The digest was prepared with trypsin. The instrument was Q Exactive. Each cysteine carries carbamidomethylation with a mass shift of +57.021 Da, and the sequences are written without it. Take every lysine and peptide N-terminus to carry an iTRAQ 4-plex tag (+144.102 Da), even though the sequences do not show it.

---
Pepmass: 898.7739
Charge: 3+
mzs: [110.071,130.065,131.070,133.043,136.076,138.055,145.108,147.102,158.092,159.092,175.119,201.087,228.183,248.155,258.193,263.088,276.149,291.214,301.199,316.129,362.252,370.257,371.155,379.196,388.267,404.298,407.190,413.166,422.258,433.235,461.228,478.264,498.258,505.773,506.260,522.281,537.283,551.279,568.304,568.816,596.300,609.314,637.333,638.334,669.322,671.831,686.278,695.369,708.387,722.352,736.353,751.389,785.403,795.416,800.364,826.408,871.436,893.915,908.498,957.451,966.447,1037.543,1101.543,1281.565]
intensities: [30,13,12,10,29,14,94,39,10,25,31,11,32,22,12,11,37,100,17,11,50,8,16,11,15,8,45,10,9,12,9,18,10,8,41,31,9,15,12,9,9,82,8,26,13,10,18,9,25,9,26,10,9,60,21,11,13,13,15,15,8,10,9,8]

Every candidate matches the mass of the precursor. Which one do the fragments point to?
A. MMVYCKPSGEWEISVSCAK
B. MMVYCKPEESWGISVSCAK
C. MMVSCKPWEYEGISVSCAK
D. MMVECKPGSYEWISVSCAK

Answer: A
Matching the b and y ions to the spectrum gives 17 for A, 14 for B, 11 for C and 12 for D.

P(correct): 0.99
Fragment assignments: Imm-C(cam) 133.04; Imm-Y 136.08; whole tag 145.11; Imm-W 159.09; a1+ 248.16; b1+ 276.15; y1+ 291.21; internal EW 316.13; y2+ 362.25; internal KP 370.26; internal PSGE 371.16; a2+ 379.20; b2+ 407.19; internal CK 433.24; a3+ 478.26; b3+ 506.26; y3+ 522.28; b6++ 551.28; internal YCK 596.30; y4+ 609.31; b4+ 669.32; b9++ 671.83; internal PSGEWE 686.28; internal VYCK 695.37; y5+ 708.39; b10++ 736.35; y6+ 795.42; b12++ 893.92; y7+ 908.50; y8+ 1037.54; b6+ 1101.54